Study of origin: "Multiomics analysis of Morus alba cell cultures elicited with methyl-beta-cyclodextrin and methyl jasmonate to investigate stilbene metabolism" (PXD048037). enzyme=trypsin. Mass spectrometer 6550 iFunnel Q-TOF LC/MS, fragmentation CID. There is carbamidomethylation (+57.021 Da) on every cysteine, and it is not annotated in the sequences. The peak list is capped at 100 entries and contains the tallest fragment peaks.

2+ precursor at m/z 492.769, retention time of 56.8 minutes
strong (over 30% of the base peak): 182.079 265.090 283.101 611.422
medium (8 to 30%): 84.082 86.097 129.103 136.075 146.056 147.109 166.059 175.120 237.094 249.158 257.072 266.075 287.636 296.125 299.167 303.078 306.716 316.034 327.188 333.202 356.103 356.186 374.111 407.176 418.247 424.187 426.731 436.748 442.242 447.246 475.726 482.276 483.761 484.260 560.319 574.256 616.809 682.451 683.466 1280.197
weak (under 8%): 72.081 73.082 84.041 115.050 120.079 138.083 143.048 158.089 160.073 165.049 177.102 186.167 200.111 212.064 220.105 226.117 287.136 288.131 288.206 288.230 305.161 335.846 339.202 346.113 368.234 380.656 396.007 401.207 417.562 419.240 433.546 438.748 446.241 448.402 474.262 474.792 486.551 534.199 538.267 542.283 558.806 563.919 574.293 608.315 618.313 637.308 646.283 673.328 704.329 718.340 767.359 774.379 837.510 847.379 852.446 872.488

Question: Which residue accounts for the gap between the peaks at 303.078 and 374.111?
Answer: The match is alanine (A): gap 71.033, residue mass 71.037.

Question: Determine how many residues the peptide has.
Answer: The peptide has 8 residues.

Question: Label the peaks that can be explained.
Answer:
175.120	y1 +R
288.206	y2 +L
611.422	y5 +PLI
682.451	y6 +A
303.078	b2 +[+27.9949]-NC
374.111	b3 +A
356.103	b3-H2O
115.050	a1
346.113	a3
483.761	p-H2O 2+
484.260	p-NH3 2+
86.097	imm. L/I

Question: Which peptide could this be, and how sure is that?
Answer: [+27.9949]-NCAPLILR (fairly high, 85%)

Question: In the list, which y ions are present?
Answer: y1, y2, y5 and y6.